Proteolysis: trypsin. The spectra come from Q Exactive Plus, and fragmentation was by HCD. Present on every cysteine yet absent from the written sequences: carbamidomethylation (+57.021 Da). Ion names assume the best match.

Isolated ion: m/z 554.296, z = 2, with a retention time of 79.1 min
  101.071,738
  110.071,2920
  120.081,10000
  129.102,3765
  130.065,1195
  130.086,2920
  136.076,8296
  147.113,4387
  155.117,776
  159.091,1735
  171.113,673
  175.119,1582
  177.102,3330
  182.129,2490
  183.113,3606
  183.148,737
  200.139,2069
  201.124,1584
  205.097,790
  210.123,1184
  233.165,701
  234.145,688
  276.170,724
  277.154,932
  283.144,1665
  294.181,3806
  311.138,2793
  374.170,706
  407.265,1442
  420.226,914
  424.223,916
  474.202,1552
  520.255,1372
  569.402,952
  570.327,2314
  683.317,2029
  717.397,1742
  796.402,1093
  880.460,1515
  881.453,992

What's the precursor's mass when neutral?
1106.577 Da [(m/z − 1.00728) × 2].

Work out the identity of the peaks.
* 147.113 = y1 +K
* 294.181 = y2 +F
* 407.265 = y3 +L
* 570.327 = y4 +Y
* 717.397 = y5 +F
* 880.460 = y6 +Y
* 129.102 = y1-H2O
* 130.086 = y1-NH3
* 276.170 = y2-H2O
* 277.154 = y2-NH3
* 210.123 = b2-H2O
* 374.170 = b3-NH3
* 520.255 = b4-H2O
* 683.317 = b5-H2O
* 796.402 = b6-H2O
* 101.071 = a1
* 200.139 = a2
* 283.144 = internal-YF-CO
* 311.138 = internal-YF
* 424.223 = internal-FYL
* 474.202 = internal-YFY
* 120.081 = F immonium
* 136.076 = Y immonium

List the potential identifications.
QVYFYLFK, probability 99%

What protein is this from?
Histone acetyltransferase KAT2A (KAT2A, Q92830), residues 196 to 203; number of other genes with the same peptide: 1.

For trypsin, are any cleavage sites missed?
It has none.

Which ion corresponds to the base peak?
The ion observed at m/z 120.081 is F immonium. It represents the immonium ion of phenylalanine.